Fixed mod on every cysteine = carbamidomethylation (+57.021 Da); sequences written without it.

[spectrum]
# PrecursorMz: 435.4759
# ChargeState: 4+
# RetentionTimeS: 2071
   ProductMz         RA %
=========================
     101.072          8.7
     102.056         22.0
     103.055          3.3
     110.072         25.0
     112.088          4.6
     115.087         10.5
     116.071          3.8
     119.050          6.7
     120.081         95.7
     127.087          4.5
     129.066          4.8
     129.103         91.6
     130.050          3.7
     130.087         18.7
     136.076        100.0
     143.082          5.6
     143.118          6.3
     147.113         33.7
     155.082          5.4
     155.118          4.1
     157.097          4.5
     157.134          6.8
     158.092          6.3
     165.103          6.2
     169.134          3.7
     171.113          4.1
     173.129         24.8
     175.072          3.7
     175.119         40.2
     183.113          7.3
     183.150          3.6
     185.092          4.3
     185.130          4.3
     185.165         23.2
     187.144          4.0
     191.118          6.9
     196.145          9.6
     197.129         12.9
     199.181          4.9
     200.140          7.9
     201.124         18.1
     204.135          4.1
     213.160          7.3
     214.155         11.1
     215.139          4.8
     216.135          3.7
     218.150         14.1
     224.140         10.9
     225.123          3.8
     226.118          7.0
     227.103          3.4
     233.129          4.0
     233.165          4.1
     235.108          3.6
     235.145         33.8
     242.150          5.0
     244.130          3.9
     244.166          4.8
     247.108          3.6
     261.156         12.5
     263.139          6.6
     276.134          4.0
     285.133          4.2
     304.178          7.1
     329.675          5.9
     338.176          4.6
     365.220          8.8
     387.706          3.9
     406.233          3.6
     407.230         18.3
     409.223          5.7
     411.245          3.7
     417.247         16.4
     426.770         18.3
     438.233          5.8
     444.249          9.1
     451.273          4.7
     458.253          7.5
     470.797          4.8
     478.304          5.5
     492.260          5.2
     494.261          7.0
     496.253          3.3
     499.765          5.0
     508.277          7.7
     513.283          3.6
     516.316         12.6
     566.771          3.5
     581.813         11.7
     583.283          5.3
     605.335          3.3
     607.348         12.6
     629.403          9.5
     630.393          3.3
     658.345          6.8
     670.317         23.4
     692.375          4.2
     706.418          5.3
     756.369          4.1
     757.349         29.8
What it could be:
#1 VKEDRFENNELFAK [90%]
Modified residues: none | Error: +3.4 ppm | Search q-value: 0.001 | Measured neutral mass: 1737.874 Da
Annotation: 102.056: E immonium, 112.088: R-NH3 immonium, 120.081: F immonium, 129.103: y1-H2O+, 130.087: y1-NH3+, 147.113: y1+, 183.113: y3++, 200.140: y2-H2O+, 201.124: y2-NH3+, 218.150: y2+, 304.178: y5++, 365.220: y3+, 478.304: y4+, 566.771: b9++, 607.348: y5+, 756.369: y12++

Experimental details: The sample: organism: Homo sapiens; hepatitis C virus; strain: Huh7.5; material: cell lysate streptavidin pull-down; extract: biotinylated proteins, streptavidin enrichment, in-gel trypsin digest. Digestion: trypsin. These are HCD spectra acquired on Q Exactive.